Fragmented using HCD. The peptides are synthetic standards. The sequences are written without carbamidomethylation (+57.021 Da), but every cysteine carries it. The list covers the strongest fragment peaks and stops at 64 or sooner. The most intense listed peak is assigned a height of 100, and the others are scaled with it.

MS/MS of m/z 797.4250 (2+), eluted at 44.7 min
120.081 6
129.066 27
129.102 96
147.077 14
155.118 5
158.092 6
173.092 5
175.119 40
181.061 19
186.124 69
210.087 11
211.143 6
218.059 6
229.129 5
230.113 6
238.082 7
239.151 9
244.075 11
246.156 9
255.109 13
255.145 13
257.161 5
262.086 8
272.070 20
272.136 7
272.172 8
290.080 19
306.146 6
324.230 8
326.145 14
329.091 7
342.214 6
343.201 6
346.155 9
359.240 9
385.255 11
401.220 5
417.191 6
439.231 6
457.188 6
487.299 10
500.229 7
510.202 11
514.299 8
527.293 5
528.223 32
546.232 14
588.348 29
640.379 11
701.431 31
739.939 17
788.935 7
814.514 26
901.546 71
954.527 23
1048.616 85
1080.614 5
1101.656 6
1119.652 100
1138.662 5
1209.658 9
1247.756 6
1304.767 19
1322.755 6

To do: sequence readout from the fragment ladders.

The 2+ precursor ion, m/z 797.4250, has neutral mass 1592.835 Da.

y ladder as read from the C-terminus, with water plus a proton (19.018) as the base:
y1 175.119: +156.101 = R
y2 246.156: +71.037 = A
y3 359.240: +113.084 = L/I
y4 487.299: +128.059 = Q
y5 588.348: +101.049 = T
y6 701.431: +113.083 = L/I
y7 814.514: +113.083 = L/I
y8 901.546: +87.032 = S
y9 1048.616: +147.070 = F
y10 1119.652: +71.036 = A
y11 1247.756: +128.104 = K
y12 1304.767: +57.011 = G
MH+ minus the last y ion: 289.08 = maybe C(+57.02) + E; order not shown

b ladder, read from the N-terminal end, beginning with a proton (1.007):
b2 290.080: +289.073 = maybe C(+57.02) + E; order not shown
b 546.232: +256.152 = maybe K + Q; order not shown

What the steps support is <289.073>GKAFSLLTQLAR; they leave the rest open. Mass does not tell L from I, so L stands for either.

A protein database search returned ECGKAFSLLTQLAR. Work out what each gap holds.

EC(cam) accounts for the 289.073 gap (calc. 289.073).
The peptide's calculated mass is 1592.834 Da.

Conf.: secure, 99%
Annotation:
immonium F	120.081
y1-NH3	158.092
y1	175.119
GK internal	186.124
CG internal	218.059
y2-NH3	229.129
TQ internal	230.113
y2	246.156
GKA internal	257.161
a2	262.086
b2-H2O	272.070
b2	290.080
AFS internal	306.146
b3-H2O	329.091
y3-NH3	342.214
CGK internal	346.155
y3	359.240
CGKA internal	417.191
b4-H2O	457.188
y4	487.299
b5-H2O	528.223
b5	546.232
y5	588.348
y6	701.431
y7	814.514
y8	901.546
y9	1048.616
y10	1119.652
y11	1247.756
y12	1304.767
Apparently also in the isolation window: DRALAIPTLEELPR (2+, m/z 797.45): b2 272.136, y2 272.172, y3 385.255, y4 514.299, b5 527.293, b6 640.379, y8 954.527